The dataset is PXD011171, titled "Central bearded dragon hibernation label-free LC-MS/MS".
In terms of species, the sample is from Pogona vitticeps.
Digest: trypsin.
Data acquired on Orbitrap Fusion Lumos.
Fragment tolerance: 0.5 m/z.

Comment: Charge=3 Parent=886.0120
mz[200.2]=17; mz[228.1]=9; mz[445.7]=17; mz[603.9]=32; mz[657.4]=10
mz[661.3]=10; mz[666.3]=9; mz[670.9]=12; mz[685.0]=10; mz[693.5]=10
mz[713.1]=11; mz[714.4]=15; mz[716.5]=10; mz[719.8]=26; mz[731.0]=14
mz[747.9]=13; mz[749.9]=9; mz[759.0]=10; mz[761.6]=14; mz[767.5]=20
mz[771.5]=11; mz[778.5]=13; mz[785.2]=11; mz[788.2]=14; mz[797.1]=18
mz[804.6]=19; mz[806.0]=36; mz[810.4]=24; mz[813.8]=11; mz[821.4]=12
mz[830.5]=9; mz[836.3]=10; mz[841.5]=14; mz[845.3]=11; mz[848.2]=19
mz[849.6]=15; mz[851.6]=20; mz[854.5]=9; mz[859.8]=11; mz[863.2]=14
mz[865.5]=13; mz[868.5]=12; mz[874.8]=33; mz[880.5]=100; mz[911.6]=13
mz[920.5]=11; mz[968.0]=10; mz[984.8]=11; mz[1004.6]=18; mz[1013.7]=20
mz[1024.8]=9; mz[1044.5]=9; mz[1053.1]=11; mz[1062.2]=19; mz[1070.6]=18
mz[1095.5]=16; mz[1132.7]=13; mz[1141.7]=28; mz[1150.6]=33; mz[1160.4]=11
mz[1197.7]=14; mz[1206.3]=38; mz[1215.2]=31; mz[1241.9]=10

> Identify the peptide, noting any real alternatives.
1. NLEC(cam)NGENDC(cam)EDNSDERNC(cam)RR (prob. 99%)

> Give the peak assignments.
228.1 -> b(2), 445.7 -> y(6)++, 603.9 -> b(10)++ or y(9)++, 661.3 -> y(10)++, 767.5 -> y(18)+++, 806.0 -> y(12)++, 810.4 -> y(19)+++, 848.2 -> y(20)+++, 863.2 -> y(13)++, 874.8 -> b(15)-H2O++, 920.5 -> y(14)++, 984.8 -> y(15)++, 1013.7 -> y(16)++, 1070.6 -> y(17)++, 1150.6 -> y(18)++, 1206.3 -> y(9) or b(10), 1215.2 -> y(19)++, 1241.9 -> b(20)++

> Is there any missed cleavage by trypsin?
n = 2; after R17 and R20.

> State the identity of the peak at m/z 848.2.
Peak m/z 848.2 -> y(20)+++: the last 20 residues (LECNGENDCEDNSDERNCRR), charge 3+.

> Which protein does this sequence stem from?
Complement component C6 (C6, A0ABM5FU14), residues 156 to 176.